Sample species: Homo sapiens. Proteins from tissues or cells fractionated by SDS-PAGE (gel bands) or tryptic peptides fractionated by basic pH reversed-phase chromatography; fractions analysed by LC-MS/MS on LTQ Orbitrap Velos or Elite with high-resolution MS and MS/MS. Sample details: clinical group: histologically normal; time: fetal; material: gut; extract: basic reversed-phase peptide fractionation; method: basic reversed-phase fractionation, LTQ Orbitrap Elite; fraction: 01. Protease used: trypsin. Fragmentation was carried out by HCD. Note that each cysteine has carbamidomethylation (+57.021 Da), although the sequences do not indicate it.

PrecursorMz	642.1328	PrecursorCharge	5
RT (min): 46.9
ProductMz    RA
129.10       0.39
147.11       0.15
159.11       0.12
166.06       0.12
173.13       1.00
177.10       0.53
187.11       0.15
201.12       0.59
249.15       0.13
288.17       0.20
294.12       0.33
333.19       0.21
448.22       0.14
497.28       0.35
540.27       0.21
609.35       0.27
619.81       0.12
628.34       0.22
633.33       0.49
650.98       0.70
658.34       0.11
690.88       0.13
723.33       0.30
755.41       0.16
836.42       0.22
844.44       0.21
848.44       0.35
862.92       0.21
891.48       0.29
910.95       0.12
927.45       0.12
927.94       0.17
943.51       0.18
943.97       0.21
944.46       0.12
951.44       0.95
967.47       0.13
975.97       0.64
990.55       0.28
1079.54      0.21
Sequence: SLVSVTKEGLELPEDEEEKKKM(ox)EESKAK 60%
Matched peaks: a2 = 173.13; y16+++ = 650.98; y16++ = 975.97; b2 = 201.12; y1-H2O = 129.10; y16-CH4SO++ = 943.97; y14++ = 862.92; y15++ M+1 = 927.94; y1 = 147.11; y16-NH3++ = 967.47; y15++ = 927.45